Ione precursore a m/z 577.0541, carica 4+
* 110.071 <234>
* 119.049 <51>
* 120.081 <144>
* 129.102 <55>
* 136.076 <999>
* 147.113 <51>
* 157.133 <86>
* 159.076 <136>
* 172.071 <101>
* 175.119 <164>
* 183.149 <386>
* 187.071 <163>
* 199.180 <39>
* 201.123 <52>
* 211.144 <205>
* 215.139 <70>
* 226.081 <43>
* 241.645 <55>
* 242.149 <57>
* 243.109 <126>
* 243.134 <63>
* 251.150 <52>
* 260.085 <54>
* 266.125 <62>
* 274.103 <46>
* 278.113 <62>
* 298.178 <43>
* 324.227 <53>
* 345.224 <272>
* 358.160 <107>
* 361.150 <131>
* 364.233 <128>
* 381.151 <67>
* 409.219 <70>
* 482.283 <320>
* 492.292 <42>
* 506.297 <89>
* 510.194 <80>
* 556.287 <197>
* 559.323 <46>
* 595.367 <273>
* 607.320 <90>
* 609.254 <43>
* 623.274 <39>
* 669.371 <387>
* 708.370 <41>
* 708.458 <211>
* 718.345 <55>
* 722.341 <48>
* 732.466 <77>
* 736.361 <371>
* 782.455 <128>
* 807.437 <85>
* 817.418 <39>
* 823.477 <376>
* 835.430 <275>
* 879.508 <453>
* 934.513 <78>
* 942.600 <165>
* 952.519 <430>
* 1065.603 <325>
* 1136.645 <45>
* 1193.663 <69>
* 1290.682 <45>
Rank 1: LLHQDEVYNGALEDILHGLR (confidence 99%)
Modified residues: none
Monoisotopic mass: 2304.1862 Da
Precursor error: +0.5 ppm
Explained intensity: 63%
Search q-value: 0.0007
Stretches of unproven order: L1-H3, Y8-N9, G18-L19
Peaks accounted for: 136.076 (imm. Y); 952.519 (y8); 823.477 (y7); 736.361 (b6); 1065.603 (y9); 482.283 (y4); 835.430 (b7); 595.367 (y5); 345.224 (y3); 110.071 (imm. H); 708.458 (y6); 175.119 (y1); 364.233 (b3); 243.109 (internal NGA); 358.160 (internal LED); 172.071 (internal NG); 607.320 (b5); 807.437 (a7); 510.194 (internal HQDE); 934.513 (y8-18); 215.139 (internal LE-28); 1193.663 (y11); 381.151 (internal HQD); 243.134 (internal LE); 278.113 (internal YN); 266.125 (internal HQ); 242.149 (internal GAL); 241.645 (y4^2); 718.345 (b6-18); 251.150 (internal LH); 1290.682 (y12-17); 1136.645 (y10); 492.292 (b4); 708.370 (a6); 199.180 (a2); 817.418 (b7-18)

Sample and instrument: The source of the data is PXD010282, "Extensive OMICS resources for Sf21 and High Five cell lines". Species in the dataset: Spodoptera frugiperda and Trichoplusia ni. Experimental condition: strain: Sf21; material: cells; extract: tryptic peptides, high pH reversed-phase prefractionated; method: MaxQuant Andromeda peak list, HCD FTMS. The proteins had been digested by trypsin. The peak lists were processed by MaxQuant, which moves fragments of known charge to their 1+ m/z.